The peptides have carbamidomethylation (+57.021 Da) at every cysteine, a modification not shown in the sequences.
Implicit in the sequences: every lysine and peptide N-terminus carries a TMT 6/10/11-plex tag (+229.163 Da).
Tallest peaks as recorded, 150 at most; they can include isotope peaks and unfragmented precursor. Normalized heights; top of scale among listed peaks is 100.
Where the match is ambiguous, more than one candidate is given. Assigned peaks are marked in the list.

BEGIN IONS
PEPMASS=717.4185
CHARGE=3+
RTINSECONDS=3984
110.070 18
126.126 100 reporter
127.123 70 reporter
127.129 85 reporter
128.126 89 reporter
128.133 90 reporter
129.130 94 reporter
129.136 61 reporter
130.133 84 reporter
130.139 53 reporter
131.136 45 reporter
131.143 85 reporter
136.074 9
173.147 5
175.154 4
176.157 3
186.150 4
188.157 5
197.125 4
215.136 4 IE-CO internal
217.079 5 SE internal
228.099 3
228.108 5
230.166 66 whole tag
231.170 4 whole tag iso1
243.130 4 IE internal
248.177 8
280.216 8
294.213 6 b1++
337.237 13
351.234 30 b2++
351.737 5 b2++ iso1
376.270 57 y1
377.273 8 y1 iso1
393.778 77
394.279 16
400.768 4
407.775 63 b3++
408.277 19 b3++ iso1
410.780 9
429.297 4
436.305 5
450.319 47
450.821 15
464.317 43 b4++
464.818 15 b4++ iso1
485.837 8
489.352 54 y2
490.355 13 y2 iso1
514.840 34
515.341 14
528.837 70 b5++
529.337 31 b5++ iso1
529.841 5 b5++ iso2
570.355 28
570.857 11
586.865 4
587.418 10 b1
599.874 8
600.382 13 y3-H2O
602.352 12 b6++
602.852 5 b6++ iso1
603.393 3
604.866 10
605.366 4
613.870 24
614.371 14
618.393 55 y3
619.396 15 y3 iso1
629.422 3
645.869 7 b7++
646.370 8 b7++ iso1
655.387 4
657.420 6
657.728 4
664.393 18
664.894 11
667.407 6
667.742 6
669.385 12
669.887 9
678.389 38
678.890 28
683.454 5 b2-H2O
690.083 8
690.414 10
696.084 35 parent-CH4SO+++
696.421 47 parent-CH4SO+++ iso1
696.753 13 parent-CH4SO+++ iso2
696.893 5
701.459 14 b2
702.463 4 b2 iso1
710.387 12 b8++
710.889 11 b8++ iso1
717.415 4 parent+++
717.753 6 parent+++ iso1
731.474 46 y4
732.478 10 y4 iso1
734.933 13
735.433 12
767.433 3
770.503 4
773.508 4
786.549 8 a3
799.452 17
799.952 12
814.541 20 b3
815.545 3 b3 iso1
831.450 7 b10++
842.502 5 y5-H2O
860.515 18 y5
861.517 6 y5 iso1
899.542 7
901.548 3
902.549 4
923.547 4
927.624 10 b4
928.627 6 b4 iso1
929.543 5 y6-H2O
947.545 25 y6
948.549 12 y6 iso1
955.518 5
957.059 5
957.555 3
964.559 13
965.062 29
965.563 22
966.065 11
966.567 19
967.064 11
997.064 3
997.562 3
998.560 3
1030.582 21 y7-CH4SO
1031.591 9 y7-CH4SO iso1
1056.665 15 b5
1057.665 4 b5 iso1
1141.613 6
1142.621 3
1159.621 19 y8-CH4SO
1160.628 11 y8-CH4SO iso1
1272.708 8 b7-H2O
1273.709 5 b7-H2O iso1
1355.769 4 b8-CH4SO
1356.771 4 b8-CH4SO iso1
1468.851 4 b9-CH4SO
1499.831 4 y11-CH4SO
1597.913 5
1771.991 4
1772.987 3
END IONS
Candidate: KNLIEM(+15.99)SELEIK
Confidence in the match: almost certain, 99%
Next best: nothing close
PTMs: oxidation on M6 | Formula: C87[13C]12H171N18[15N]3O28S | Mass error: -13.9 ppm | Explained intensity: 70% | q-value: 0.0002 | Source protein: Sorting nexin-5 (Snx5, Q9D8U8) | Protein's organism: Mus musculus | Precursor neutral mass: 2149.234 Da | Order taken from the database: none

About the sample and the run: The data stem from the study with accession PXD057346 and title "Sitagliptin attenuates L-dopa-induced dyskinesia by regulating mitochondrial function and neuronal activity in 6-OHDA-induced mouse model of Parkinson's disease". Sample from Mus musculus. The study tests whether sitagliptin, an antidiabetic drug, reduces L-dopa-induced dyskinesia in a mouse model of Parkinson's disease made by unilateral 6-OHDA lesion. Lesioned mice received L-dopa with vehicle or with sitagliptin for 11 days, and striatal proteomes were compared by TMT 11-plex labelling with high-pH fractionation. The sample: run type: fraction series; material: striatum; mixed conditions: vehicle + L-dopa and sitagliptin + L-dopa; fraction: fraction 11. Digestion protease: trypsin. The spectra come from Orbitrap Exploris 240, and fragmentation was by HCD.